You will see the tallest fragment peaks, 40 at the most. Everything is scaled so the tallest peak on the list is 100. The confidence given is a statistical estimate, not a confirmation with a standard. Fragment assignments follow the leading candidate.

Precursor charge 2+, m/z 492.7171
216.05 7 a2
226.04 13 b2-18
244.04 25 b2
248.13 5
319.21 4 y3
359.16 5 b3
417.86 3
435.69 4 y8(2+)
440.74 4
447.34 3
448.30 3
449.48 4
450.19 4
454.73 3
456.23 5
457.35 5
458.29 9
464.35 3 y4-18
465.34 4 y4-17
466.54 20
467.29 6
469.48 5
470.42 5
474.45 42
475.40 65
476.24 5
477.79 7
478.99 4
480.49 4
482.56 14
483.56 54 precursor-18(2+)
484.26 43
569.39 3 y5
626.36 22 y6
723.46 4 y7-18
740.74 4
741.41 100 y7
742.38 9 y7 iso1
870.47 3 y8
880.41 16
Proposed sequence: NEDGSYTAK - 99%
PTMs: none
Molecular formula: C40H61N11O18
Precursor error: +0.0 ppm
Intensity explained: 47%
Backbone bonds with an ion: 5 of 8
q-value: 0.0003
Source protein: LPXTG-motif cell wall anchor domain-containing protein (SAMN02745229_01515, A0A1M5YIK5)
Location: 1154-1162
Taxon: Butyrivibrio fibrisolvens
Precursor neutral mass: 983.420 Da

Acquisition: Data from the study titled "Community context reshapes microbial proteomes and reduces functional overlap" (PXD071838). Seven gut bacterial species were grown in YCFA medium with wheat straw fiber or fructose as single cultures, pairwise cultures and four-member consortia to test how community partners reshape each species' proteome. Cell pellets and culture supernatants were profiled by GeLC-MS/MS or fractionated shotgun proteomics. The peptides result from digestion with trypsin. Fragmentation used: CID. Fragment m/z values are accurate only to about 0.5.